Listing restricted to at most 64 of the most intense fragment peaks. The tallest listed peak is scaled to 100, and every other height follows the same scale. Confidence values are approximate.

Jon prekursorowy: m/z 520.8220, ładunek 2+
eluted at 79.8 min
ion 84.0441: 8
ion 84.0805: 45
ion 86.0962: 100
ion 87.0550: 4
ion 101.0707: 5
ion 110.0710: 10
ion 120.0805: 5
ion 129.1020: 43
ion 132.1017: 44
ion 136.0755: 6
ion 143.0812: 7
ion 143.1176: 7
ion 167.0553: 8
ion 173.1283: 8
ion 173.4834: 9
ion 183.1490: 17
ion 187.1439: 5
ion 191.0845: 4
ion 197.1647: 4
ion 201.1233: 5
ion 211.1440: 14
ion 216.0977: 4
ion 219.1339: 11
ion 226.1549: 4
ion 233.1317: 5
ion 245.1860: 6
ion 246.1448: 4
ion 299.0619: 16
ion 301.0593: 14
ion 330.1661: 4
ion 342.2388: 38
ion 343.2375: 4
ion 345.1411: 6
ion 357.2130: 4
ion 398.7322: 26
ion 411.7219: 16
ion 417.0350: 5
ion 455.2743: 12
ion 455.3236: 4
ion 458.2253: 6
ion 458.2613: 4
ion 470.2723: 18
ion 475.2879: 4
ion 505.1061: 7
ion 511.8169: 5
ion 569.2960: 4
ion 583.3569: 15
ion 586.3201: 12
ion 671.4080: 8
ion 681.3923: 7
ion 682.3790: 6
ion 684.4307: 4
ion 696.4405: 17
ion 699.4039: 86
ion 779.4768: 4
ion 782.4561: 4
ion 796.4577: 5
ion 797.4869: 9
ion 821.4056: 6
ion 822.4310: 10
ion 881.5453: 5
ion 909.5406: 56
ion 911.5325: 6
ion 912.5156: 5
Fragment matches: 84.0441 = imm Q-NH3; 84.0805 = imm K-NH3; 86.0962 = imm L/I; 101.0707 = imm Q; 132.1017 = y1; 183.1490 = internal-LP-CO; 211.1440 = internal-LP; 245.1860 = y2; 330.1661 = internal-LTD; 342.2388 = y3; 343.2375 = b3; 345.1411 = internal-TDQ; 398.7322 = b7 2+; 455.2743 = b8 2+; 455.3236 = y4; 458.2253 = internal-LTDQ; 458.2613 = b4; 511.8169 = prec-H2O 2+; 569.2960 = b5-NH3; 586.3201 = b5; 671.4080 = a6; 681.3923 = b6-H2O; 682.3790 = b6-NH3; 699.4039 = b6; 796.4577 = b7; 881.5453 = a8; 909.5406 = b8
Best hit: KLTDQLPLI
Probability: 99%
Chemical formula: C48H85N11O14 | Calculated monoisotopic mass: 1039.6277 Da | Intensity explained: 63% | Measured neutral mass: 1039.629 Da | Order taken from the database: K1-T3
Probably co-isolated: RVVDLITNL, charge 2, m/z 521.82; its peaks: 246.1448 = y2; 470.2723 = b4; 583.3569 = b5; 696.4405 = b6; 797.4869 = b7; 911.5325 = b8

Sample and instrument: The sample is from Homo sapiens. Experimental condition: run type: fraction series; strain: SK-N-MC expressing HLA-A*02:01; material: cells; health: Ewing sarcoma; treatment: interferon gamma; dose: 100 IU/mL; time: 24 h; extract: HLA class I peptides (bb7.2 immunoprecipitation); fraction: 7. Digestion enzyme: none used. MS2 spectra: HCD, acquired on Orbitrap Fusion.